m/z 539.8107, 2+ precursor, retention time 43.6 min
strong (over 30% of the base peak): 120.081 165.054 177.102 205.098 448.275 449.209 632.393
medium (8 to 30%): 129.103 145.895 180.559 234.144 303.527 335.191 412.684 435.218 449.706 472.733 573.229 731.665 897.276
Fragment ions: 234.14 -> y2, 335.19 -> y3, 448.28 -> y4, 632.39 -> y6, 205.10 -> b2, 129.10 -> y1-H2O, 177.10 -> a2, 120.08 -> Imm-F
Match: GFLEAIITSK
Chance of being right: 99%
Modifications: none
Elemental formula: C50H83N11O15
Calculated mass: 1077.6070 Da
Precursor error: -0.2 ppm
Matched intensity: 55%
Bonds covered: 5 of 9
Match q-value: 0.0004
Protein's organism: Pyrococcus furiosus
Neutral mass: 1077.607 Da
Residues whose order the peaks leave open: G1-F2, L3-E4, A5-I6, S9-K10

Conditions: The sample originates from Pyrococcus furiosus. Conditions of this sample: strain: HisOnly; material: His-tag affinity eluate from cell lysate; genotype: plasmid expressing 6xHis-tag only; treatment: pulldown bait: His-tag only (control); time: 12 hours growth; medium: half-strength SME with yeast extract, peptone, pyruvate; setting: 95 °C, anaerobic. The sample was digested using trypsin. Which instrument? Q Exactive HF.